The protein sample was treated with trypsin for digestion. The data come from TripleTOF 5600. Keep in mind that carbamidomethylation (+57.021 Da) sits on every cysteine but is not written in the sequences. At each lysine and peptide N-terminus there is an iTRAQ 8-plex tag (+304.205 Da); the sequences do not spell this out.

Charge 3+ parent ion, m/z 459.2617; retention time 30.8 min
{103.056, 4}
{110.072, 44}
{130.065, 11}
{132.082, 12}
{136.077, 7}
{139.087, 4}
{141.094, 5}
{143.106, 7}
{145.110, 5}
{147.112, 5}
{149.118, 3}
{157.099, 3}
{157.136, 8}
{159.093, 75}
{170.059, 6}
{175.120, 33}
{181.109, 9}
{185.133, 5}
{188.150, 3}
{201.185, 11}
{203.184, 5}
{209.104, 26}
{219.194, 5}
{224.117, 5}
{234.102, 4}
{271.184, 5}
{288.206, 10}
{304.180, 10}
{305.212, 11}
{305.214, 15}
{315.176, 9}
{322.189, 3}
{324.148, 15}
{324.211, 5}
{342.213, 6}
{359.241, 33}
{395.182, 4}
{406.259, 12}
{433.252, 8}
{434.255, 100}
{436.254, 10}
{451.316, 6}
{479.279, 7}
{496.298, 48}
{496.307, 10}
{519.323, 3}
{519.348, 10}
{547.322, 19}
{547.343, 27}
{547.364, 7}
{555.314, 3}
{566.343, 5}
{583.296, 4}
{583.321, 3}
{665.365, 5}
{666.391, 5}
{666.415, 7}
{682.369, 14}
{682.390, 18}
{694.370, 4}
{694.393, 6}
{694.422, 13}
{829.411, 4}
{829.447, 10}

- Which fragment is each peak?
  110.07 -> imm H, 159.09 -> imm W, 175.12 -> y1, 181.11 -> int HA-28, 209.10 -> int HA, 288.21 -> y2, 305.21 -> cleaved tag, 322.19 -> int HAL, 324.15 -> int WH, 342.21 -> y3-17, 359.24 -> y3, 395.18 -> int WHA, 406.26 -> a1, 434.26 -> b1, 479.28 -> y4-17, 496.30 -> y4, 519.35 -> a2, 547.34 -> b2, 665.37 -> y5-17, 666.42 -> a3, 682.37 -> y5, 829.45 -> y6

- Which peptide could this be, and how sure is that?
  ELFWHALR (firm)

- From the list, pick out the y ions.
  y1, y2, y3, y4, y5 and y6.

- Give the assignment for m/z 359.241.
  That peak, m/z 359.241, is y3: the last 3 residues (ALR), charge 1+.

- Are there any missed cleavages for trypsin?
  No missed cleavages.